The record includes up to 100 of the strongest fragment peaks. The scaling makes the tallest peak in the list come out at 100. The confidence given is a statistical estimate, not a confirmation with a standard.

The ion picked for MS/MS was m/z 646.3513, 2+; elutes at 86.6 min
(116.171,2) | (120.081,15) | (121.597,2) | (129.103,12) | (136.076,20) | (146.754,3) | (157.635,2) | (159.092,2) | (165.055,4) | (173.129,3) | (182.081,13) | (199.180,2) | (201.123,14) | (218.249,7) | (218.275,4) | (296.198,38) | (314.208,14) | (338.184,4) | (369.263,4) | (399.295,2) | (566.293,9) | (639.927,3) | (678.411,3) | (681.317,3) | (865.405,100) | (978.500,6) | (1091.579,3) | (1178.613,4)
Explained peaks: 182.081 y1, 338.184 y2, 566.293 y4, 681.317 y5, 865.405 y7, 978.500 y8, 1091.579 y9, 1178.613 y10, 201.123 b2, 314.208 b3, 296.198 b3-H2O, 173.129 a2, 136.076 imm. Y
Best hit: ISLLPSDIDRY
Confidence in the match: firm, 99%
Other contenders: none
Mods: none; Chemical formula: C58H94N14O19; Theoretical neutral mass: 1290.6820 Da; Backbone bonds with an ion: 8 of 10; Species: Homo sapiens; Residues the ladder does not order: P5-S6, I8-D9

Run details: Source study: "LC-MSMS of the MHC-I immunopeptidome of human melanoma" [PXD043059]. Biological source: Homo sapiens. Sample details: extract: MHC class I immunoprecipitated peptides. Data were acquired on peptides that had not been treated with a protease. Mass spectrometer used: orbitrap.